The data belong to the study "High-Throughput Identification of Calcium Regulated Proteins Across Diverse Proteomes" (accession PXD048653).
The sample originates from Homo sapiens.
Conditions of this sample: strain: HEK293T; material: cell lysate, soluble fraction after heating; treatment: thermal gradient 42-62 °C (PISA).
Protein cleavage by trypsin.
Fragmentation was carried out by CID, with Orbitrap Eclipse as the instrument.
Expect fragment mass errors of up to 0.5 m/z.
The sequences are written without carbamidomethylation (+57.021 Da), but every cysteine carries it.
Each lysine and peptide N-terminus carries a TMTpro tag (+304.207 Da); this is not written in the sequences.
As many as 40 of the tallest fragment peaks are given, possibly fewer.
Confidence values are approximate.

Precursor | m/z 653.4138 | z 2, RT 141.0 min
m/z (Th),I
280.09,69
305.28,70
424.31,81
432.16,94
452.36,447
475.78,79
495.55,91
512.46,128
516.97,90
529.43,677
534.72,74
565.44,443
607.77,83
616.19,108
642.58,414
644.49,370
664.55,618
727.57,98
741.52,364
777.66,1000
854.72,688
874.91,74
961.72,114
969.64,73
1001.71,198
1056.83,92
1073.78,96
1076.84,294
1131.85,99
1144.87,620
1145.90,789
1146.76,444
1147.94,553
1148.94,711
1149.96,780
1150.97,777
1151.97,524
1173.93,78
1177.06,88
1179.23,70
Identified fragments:
| m/z | ion |
|---|---|
| 529.43 | y5 |
| 642.58 | y6 +L |
| 741.52 | y7 +V |
| 854.72 | y8 +L |
| 452.36 | b1 +F |
| 565.44 | b2 +L |
| 664.55 | b3 +V |
| 777.66 | b4 +L |
| 961.72 | b6 +PS |
| 1131.85 | b8 +LG |
| 512.46 | y5-NH3 |
| 1056.83 | b7-H2O |
| 424.31 | a1 |
| 644.49 | p-H2O++ |
Possible peptides:
* FLVLPSLGR (high)
Elemental formula: C56[13C]7H105N13[15N]2O14
Precursor mass error: -0.8 ppm
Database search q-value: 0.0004
Neutral mass: 1304.813 Da